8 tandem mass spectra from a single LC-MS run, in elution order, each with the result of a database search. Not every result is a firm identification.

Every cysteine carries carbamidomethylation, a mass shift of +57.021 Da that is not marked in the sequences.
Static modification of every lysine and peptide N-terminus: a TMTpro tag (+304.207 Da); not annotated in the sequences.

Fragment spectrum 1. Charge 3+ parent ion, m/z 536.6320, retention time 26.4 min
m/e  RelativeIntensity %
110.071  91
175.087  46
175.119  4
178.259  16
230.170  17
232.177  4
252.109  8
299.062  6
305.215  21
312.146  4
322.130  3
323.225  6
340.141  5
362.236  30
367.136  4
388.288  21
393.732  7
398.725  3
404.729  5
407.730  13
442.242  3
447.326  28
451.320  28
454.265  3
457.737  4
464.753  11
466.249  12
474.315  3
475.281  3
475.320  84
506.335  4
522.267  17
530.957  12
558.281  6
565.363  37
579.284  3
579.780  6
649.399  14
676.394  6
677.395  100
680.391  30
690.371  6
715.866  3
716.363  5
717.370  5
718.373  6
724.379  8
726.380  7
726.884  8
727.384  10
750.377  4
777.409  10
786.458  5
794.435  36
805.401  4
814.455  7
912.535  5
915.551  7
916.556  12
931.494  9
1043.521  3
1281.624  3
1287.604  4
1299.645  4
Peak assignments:
mz,ion
451.320,y1 +K
565.363,y2 +N
680.391,y3 +D
794.435,y4 +N
931.494,y5 +H
466.249,y5++
362.236,b1 +G
475.320,b2 +I
677.395,b3 +W(+15.99)
814.455,b4 +H
407.730,b4++
464.753,b5++ +N
1043.521,b6 +D
522.267,b6++
579.284,b7++ +N
777.409,y4-NH3
457.737,y5-NH3++
558.281,y6-H2O++
398.725,b4-H2O++
447.326,a2
649.399,a3
786.458,a4
530.957,parent-NH3+++
252.109,int HN
312.146,int W(+15.99)H-CO
340.141,int W(+15.99)H
367.136,int HND
110.071,imm H
305.215,cleaved tag
Best match: GIW(+15.99)HNDNK - 0.90
PTMs: oxidation on W3; Cleavages seen: 7 of 7; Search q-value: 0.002

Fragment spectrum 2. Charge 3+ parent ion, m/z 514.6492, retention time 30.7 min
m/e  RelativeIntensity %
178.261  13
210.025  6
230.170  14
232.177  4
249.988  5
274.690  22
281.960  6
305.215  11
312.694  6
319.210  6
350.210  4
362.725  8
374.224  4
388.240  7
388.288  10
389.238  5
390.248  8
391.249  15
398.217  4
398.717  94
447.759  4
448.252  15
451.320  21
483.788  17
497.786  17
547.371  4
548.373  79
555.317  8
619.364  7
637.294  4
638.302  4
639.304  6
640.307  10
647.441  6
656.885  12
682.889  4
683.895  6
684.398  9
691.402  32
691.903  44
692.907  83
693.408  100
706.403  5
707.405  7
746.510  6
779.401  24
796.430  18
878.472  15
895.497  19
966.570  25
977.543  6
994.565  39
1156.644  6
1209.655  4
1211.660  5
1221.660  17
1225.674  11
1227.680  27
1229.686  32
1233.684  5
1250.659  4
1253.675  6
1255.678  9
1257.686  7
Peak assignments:
mz,ion
451.320,y1 +K
548.373,y2 +P
274.690,y2++
647.441,y3 +V
746.510,y4 +V
312.694,b2++ +YR
796.430,b4 +GD
398.717,b4++
895.497,b5 +V
448.252,b5++
994.565,b6 +V
497.786,b6++
779.401,b4-NH3
878.472,b5-NH3
977.543,b6-NH3
966.570,a6
305.215,cleaved tag
Best match: YRGDVVPK - 0.99
PTMs: only the fixed ones; Cleavages seen: 5 of 7; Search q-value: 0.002

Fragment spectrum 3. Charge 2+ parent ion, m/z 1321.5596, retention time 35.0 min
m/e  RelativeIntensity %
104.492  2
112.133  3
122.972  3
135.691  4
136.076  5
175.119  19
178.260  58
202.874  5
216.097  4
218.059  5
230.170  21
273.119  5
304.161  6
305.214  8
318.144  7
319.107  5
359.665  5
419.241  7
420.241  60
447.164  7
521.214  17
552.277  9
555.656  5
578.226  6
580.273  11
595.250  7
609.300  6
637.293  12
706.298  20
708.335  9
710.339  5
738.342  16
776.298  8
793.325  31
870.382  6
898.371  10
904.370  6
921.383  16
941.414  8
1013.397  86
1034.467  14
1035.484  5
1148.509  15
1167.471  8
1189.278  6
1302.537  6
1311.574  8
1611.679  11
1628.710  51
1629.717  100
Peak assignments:
mz,ion
175.119,y1 +R
304.161,y2 +E
521.214,y4 +GC
706.298,y6 +GQ
793.325,y7 +S
921.383,y8 +Q
1034.467,y9 +L
1148.509,y10 +N
1311.574,y11 +Y
1628.710,y14 +PGY
420.241,b1 +D
580.273,b2 +C
637.293,b3 +G
738.342,b4 +T
898.371,b5 +C
1013.397,b6 +D
1167.471,b8 +PG
447.164,y3-NH3
776.298,y7-NH3
1611.679,y14-NH3
552.277,a2
609.300,a3
870.382,a5
216.097,int QS
218.059,int CG
273.119,int QSG
318.144,int PGY
319.107,int CGT
595.250,int PGYYN
708.335,int PGYYNL
136.076,imm Y
305.214,cleaved tag
1629.717,y14 13C
Best match: DCGTCDPGYYNLQSGQGCER picked at isotope +1 - 0.99
PTMs: only the fixed ones; Cleavages seen: 16 of 19; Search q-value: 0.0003; Species: Mus musculus

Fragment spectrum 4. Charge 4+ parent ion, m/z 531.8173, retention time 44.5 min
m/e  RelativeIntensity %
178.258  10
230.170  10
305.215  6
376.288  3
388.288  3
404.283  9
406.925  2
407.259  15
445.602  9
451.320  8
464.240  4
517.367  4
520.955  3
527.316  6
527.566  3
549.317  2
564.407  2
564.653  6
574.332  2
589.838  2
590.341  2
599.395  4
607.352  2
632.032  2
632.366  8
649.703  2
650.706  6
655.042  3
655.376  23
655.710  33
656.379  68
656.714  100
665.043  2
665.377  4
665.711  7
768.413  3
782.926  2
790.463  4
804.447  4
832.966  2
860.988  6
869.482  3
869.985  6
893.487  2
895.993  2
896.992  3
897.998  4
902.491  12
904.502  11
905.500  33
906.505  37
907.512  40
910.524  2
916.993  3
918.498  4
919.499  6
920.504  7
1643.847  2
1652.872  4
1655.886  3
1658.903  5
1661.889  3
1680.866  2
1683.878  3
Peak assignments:
mz,ion
451.320,y1 +K
564.407,y2 +I
599.395,y5++ +KSN
445.602,y6+++ +D(+21.98)
804.447,y9++ +SGE
860.988,y10++ +L
574.332,y10+++
404.283,b1 +V
517.367,b2 +L
790.463,b5 +SGE
376.288,a1
527.316,parent-H2O++++
527.566,parent-NH3++++
305.215,cleaved tag
Best match: VLSGEDKSNIK, carrying a sodium ion in place of a proton (+21.982 Da) at an undetermined site - 0.40

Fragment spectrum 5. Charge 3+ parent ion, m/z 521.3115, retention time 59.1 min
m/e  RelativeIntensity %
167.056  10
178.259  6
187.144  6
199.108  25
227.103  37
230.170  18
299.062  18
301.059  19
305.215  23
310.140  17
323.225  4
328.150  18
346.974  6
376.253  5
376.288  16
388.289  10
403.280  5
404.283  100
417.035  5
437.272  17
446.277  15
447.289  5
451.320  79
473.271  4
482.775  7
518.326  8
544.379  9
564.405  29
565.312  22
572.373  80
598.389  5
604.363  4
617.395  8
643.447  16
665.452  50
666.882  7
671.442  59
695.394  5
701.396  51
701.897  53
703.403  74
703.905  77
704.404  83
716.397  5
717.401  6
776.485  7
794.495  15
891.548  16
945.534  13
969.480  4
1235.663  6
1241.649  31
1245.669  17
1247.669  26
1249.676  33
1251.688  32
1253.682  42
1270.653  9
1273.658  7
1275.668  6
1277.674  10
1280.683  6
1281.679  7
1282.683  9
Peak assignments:
mz,ion
451.320,y1 +K
598.389,y2 +F
945.534,y5 +PVE(+21.98)
473.271,y5++
376.253,b1 +A
447.289,b2 +A
518.326,b3 +A
617.395,b4 +V
305.215,cleaved tag
Best match: AAAVPVEFK, carrying a sodium ion in place of a proton (+21.982 Da) at an undetermined site - 0.40

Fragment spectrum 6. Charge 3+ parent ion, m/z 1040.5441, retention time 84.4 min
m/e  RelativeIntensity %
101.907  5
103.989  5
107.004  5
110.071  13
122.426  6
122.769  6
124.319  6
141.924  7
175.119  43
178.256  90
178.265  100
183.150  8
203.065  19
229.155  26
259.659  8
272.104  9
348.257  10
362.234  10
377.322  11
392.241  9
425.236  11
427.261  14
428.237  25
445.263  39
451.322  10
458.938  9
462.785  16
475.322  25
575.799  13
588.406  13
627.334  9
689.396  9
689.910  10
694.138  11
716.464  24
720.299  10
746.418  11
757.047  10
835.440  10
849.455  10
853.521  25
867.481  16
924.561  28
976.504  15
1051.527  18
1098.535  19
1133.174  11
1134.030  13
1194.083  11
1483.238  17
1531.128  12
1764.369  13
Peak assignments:
mz,ion
175.119,y1 +R
445.263,y3 +NR
1098.535,y17++
362.234,b1 +G
475.322,b2 +I
588.406,b3 +I
716.464,b4 +Q
853.521,b5 +H
427.261,b5++
924.561,b6 +A
462.785,b6++
689.396,b10++
746.418,b11++ +N
867.481,b13++ +IE
428.237,y3-NH3
110.071,imm H
Best match: GIIQHAPNLENIELYWNSYN(+0.98)NRR - 0.90
PTMs: deamidation on N20; Cleavages seen: 11 of 22; Species: Mus musculus

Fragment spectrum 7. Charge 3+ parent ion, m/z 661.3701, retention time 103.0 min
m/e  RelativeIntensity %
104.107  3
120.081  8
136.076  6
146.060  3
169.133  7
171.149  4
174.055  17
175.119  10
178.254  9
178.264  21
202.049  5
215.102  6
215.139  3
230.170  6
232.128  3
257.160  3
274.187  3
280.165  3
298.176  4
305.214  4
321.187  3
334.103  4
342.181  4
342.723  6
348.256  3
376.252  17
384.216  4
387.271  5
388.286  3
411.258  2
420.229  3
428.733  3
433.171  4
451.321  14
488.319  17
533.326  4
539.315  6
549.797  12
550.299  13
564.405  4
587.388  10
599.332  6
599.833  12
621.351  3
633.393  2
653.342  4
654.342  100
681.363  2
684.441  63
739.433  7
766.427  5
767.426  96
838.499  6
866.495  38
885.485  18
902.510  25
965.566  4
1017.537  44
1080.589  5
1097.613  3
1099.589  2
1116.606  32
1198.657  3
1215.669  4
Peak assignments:
mz,ion
175.119,y1 +R
274.187,y2 +V
387.271,y3 +L
488.319,y4 +T
587.388,y5 +V
684.441,y6 +P
342.723,y6++
902.510,y7 +W(+31.99)
1017.537,y8 +D
1116.606,y9 +V
1215.669,y10 +V
376.252,b1 +A
539.315,b2 +Y
654.342,b3 +D
767.426,b4 +L
866.495,b5 +V
965.566,b6 +V
1080.589,b7 +D
257.160,y2-NH3
885.485,y7-NH3
1099.589,y9-NH3
549.797,y9-H2O++
550.299,y9-NH3++
1198.657,y10-NH3
599.332,y10-H2O++
599.833,y10-NH3++
348.256,a1
739.433,a4
838.499,a5
215.102,int VD
215.139,int TL
280.165,int PVT-H2O
298.176,int PVT
334.103,int DW(+31.99)
411.258,int PVTL
433.171,int VDW(+31.99)
136.076,imm Y
305.214,cleaved tag
Best match: AYDLVVDW(+31.99)PVTLVR - 0.90
PTMs: dioxidation on W8; Cleavages seen: 13 of 13; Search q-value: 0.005; Species: Mus musculus

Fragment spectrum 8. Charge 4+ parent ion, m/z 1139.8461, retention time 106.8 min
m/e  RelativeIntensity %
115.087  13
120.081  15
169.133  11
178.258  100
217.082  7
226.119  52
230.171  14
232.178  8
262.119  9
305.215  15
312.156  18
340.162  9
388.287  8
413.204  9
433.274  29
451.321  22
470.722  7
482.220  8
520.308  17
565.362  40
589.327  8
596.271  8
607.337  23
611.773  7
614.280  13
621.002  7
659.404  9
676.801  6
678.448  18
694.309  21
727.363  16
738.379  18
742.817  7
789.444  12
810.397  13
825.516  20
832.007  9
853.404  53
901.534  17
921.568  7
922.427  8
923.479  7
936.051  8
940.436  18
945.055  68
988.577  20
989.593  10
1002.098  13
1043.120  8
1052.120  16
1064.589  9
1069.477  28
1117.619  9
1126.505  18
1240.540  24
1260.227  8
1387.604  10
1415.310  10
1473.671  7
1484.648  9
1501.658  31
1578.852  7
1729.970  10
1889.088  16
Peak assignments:
mz,ion
451.321,y1 +K
565.362,y2 +N
678.448,y3 +I
825.516,y4 +F
988.577,y5 +Y
1117.619,y6 +E
832.007,y8++ +KL
1889.088,y10 +PE
945.055,y10++
1052.120,y12++ +TI
1415.310,y19++
433.274,b1 +Q
520.308,b2 +S
607.337,b3 +S
738.379,b4 +M
853.404,b5 +D
940.436,b6 +S
1069.477,b7 +E
1126.505,b8 +G
1240.540,b9 +N
1387.604,b10 +F
1501.658,b11 +N
936.051,y10-H2O++
1043.120,y12-H2O++
589.327,b3-H2O
922.427,b6-H2O
217.082,int SE
226.119,int PQ
262.119,int NF
312.156,int PVD
340.162,int NPQ
413.204,int PVDT
614.280,int PVDTSN
659.404,int PEK
901.534,int PEKLE
1064.589,int PEKLEY
120.081,imm F
305.215,cleaved tag
Best match: QSSMDSEGNFNPQPVDTSNITIPEKLEYFINK picked at isotope +1 - 0.95
PTMs: only the fixed ones; Cleavages seen: 21 of 31; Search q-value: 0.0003; Species: Mus musculus

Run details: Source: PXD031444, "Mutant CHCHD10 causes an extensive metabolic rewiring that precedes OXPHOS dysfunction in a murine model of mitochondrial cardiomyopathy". Material from Mus musculus was analysed. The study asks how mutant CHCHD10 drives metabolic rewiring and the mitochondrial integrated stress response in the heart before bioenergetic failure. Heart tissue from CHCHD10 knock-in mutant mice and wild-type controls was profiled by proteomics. The sample: material: heart. The digesting enzyme was trypsin. The spectra come from Orbitrap Fusion Lumos, and fragmentation was by HCD.